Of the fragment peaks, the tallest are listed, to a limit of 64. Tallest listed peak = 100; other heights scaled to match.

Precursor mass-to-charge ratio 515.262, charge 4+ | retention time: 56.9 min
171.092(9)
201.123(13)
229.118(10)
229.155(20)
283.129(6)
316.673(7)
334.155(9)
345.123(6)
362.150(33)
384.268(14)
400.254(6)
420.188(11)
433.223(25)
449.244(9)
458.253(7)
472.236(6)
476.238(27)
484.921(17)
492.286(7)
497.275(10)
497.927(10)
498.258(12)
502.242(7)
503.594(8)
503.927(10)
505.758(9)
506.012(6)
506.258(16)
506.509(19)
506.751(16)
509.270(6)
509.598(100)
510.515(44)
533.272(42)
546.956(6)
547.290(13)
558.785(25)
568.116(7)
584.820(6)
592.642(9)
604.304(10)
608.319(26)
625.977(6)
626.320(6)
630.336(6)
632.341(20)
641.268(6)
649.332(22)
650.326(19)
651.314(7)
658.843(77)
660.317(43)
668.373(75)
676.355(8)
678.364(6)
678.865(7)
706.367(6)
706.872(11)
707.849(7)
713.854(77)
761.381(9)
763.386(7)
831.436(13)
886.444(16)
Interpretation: VMRADKPIAEGEEVLHTY, probability 90%
Mods: none | Formula: C90H144N24O29S | Theoretical neutral mass: 2057.0252 Da | Share of listed intensity explained: 26% | Bond coverage: 7 of 17 | Source protein: SET domain-containing protein (CHLRE_09g393728v5, A0A2K3DEE8) | Species: Chlamydomonas reinhardtii | Precursor neutral mass: 2057.019 Da | Order not fixed by the main ion series: V1-A4, D5-E12
Peak labels: 713.854 = b_13^2, 533.272 = y_4, 476.238 = b_13^3, 433.223 = b_12^3, 649.332 = b_12^2, 632.341 = y_5, 547.290 = b_10-18^2, 420.188 = y_3, 592.642 = b_16^3, 761.381 = y_6, 763.386 = b_14^2, 458.253 = b_4, 316.673 = y_5^2, 546.956 = b_15^3, 626.320 = b_17^3, 283.129 = y_2

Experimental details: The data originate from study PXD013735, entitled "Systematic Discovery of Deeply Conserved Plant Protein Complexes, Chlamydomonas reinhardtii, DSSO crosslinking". Organism of origin: Chlamydomonas reinhardtii. Recorded for this sample: run type: fraction series; strain: UTEX 90; material: whole-cell native extract; treatment: DSSO crosslinking (0.5 mM, 1 hour); extract: size exclusion chromatography fraction of native extract; fraction: SEC fraction 15. enzyme=chymotrypsin. Recorded with CID fragmentation (instrument: Orbitrap Fusion Lumos).